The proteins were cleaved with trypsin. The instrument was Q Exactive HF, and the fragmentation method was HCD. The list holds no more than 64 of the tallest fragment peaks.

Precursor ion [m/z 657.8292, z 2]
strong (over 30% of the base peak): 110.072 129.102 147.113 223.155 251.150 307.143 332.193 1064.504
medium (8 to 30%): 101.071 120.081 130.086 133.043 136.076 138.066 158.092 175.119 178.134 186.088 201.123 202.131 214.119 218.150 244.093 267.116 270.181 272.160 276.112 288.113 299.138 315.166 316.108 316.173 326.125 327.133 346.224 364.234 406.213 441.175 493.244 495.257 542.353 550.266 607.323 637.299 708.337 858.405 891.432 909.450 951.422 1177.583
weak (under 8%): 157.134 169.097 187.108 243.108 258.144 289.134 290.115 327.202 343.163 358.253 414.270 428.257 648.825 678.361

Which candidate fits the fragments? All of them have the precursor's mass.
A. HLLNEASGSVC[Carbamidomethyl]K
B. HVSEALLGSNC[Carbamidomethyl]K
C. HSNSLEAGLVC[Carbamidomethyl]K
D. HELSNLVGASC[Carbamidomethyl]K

HLLNEASGSVC[Carbamidomethyl]K, candidate A. Matched fragment ions of the b and y series: 15 for A, 3 for B, 5 for C and 3 for D.

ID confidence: almost certain
Annotated peaks:
- 251.150: b2
- 223.155: a2
- 110.072: imm(H)
- 307.143: y2
- 147.113: y1
- 1064.504: y10
- 129.102: y1-H2O
- 346.224: b3-H2O
- 130.086: y1-NH3
- 951.422: y9
- 708.337: y7
- 133.043: imm(C(cam))
- 637.299: y6
- 1177.583: y11
- 891.432: b9-H2O
- 244.093: int NE
- 550.266: y5
- 406.213: y3
- 909.450: b9
- 607.323: b5
- 364.234: b3
- 493.244: y4
- 289.134: y2-H2O
- 678.361: b6
- 169.097: int SV-H2O
- 290.115: y2-NH3
- 648.825: p-H2O^2
- 187.108: int SV